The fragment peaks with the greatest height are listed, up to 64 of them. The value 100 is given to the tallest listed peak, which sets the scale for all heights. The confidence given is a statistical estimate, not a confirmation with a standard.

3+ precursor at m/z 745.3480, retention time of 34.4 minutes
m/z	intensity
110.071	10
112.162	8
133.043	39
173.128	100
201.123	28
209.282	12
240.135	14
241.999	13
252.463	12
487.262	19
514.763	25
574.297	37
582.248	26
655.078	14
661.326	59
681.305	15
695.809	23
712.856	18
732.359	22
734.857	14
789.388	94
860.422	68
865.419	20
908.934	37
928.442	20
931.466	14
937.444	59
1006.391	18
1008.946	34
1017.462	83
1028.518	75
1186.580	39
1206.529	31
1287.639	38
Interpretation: SLC(cam)GSGTFHTGTPAAGASSGASPR (high)
Mods: carbamidomethylation on C3
Elemental formula: C91H144N30O34S
Calculated monoisotopic mass: 2233.0182 Da
Precursor mass error: +1.8 ppm
Neutral mass: 2233.022 Da
Fragment ions: 110.071: immonium H, 133.043: immonium C(cam), 173.128: a2, 201.123: b2, 240.135: internal PAA, 487.262: y5, 514.763: y12^2, 574.297: y6, 661.326: y7, 712.856: y16^2, 732.359: y8, 789.388: y9, 860.422: y10, 865.419: y19^2, 908.934: y20^2, 928.442: y21-18^2, 931.466: y11, 937.444: y21^2, 1008.946: y22-17^2, 1017.462: y22^2, 1028.518: y12, 1186.580: y14, 1206.529: b12, 1287.639: y15

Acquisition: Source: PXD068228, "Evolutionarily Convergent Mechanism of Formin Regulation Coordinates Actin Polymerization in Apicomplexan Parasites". This sample is of Toxoplasma gondii ME49 origin. The sample: strain: ME49; extract: in-gel tryptic digest. Cleaved with trypsin. Instrument | Orbitrap Eclipse.